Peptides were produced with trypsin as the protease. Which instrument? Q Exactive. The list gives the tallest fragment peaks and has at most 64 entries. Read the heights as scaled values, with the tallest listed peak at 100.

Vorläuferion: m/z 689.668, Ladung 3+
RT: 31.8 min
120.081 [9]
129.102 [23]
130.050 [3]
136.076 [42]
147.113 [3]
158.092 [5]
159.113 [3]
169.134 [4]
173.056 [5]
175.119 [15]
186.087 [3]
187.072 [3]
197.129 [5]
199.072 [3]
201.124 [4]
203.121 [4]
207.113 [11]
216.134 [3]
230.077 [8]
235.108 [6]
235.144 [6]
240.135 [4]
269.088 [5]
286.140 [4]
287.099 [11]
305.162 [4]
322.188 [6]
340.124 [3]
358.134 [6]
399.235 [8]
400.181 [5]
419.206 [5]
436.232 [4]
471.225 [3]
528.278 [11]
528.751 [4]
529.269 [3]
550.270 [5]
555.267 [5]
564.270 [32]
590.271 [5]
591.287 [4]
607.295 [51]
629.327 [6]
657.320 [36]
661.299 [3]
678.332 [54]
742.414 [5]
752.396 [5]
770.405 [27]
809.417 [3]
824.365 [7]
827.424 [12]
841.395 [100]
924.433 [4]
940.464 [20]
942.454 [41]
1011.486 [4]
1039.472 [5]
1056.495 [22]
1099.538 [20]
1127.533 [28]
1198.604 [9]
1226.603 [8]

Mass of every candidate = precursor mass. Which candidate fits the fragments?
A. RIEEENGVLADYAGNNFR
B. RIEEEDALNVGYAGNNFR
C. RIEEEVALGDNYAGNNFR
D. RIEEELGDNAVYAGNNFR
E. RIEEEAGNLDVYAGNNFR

The peptide is RIEEELGDNAVYAGNNFR (D). The matched b and y ions number 11 for A, 11 for B, 12 for C, 19 for D and 14 for E.

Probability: 0.99
Fragment matches: 120.081 [F immonium]; 136.076 [Y immonium]; 158.092 [y1-NH3]; 173.056 [int GD]; 175.119 [y1]; 186.087 [int NA]; 207.113 [int YA-CO]; 230.077 [int DN]; 235.108 [int YA]; 286.140 [int LGD]; 287.099 [int GDN]; 305.162 [y2-NH3]; 322.188 [y2]; 358.134 [int GDNA]; 399.235 [b3]; 400.181 [int LGDN]; 419.206 [y3-NH3]; 436.232 [y3]; 528.278 [b4]; 528.751 [b9^2]; 550.270 [y4]; 555.267 [b10-H2O^2]; 564.270 [b10^2]; 590.271 [y5-NH3]; 607.295 [y5]; 629.327 [a5]; 657.320 [b5]; 661.299 [y6-NH3]; 678.332 [y6]; 742.414 [a6]; 752.396 [b6-H2O]; 770.405 [b6]; 809.417 [b7-H2O]; 824.365 [y7-NH3]; 827.424 [b7]; 841.395 [y7]; 940.464 [y8]; 942.454 [b8]; 1039.472 [b9-NH3]; 1056.495 [b9]; 1099.538 [a10]; 1127.533 [b10]; 1198.604 [a11]; 1226.603 [b11]